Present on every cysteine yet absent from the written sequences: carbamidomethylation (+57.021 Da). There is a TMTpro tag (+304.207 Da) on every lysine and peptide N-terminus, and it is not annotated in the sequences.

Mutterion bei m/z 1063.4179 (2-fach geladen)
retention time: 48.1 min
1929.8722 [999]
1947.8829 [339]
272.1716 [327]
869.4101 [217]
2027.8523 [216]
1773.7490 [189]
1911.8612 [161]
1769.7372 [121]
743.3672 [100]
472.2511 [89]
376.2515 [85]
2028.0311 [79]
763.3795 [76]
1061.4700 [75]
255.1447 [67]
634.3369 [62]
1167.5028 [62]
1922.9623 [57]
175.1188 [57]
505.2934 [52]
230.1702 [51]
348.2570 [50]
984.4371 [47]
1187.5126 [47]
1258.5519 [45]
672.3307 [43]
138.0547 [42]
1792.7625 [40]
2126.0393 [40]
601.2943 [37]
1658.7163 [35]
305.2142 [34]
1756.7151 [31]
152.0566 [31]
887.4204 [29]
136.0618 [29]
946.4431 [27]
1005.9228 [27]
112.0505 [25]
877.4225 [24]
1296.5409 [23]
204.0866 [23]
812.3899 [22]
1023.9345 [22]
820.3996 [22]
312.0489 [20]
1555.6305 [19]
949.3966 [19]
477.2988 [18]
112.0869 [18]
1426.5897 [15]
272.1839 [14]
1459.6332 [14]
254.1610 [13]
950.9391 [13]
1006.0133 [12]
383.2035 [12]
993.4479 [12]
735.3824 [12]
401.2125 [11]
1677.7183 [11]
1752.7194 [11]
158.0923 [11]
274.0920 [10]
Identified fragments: y1 +R at 175.1188; y2 +P at 272.1716; y3 +E at 401.2125; y4 +A at 472.2511; y5 +E at 601.2943; y6 +A at 672.3307; y7 +A at 743.3672; b1 +A at 376.2515; b2 +E at 505.2934; b3 +E at 634.3369; b4 +E at 763.3795; b5 +G at 820.3996; b6 +G at 877.4225; y1-NH3 at 158.0923; y2-H2O at 254.1610; y2-NH3 at 255.1447; y3-H2O at 383.2035; y8-H3PO4 at 812.3899; y9-H3PO4 at 869.4101; y10-H3PO4 at 984.4371; b7-H3PO4 at 946.4431; b8-H3PO4 at 1061.4700; a1 at 348.2570; a2 at 477.2988; a4 at 735.3824; imm. R-NH3 at 112.0869; tag ion at 305.2142
Putative peptide: AEEEGGS(+79.97)DGS(+79.97)AAEAEPR
Confidence in the match: almost certain
Close rivals: none in contention
Formula: C72[13C]7H127N21[15N]2O41P2; Error: +0.1 ppm; Share of listed intensity explained: 35%; Bond coverage: 13 of 16; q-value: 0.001; Neutral mass: 2124.821 Da; Order not shown by the fragments: S7-S10

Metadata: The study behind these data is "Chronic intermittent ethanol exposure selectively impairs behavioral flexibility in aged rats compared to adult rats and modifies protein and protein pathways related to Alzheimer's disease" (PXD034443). Biological source: Rattus norvegicus. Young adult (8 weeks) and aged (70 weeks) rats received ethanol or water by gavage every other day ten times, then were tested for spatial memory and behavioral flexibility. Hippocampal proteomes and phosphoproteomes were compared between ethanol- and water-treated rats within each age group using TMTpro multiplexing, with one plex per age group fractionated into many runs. Experimental condition: material: hippocampus; time: aged (70 weeks old at start); extract: phosphopeptide enrichment; tmt mix: ethanol gavage and water gavage rats; fraction: 11. The digest was prepared with trypsin. The mass spectrometer used for acquisition was Q Exactive HF.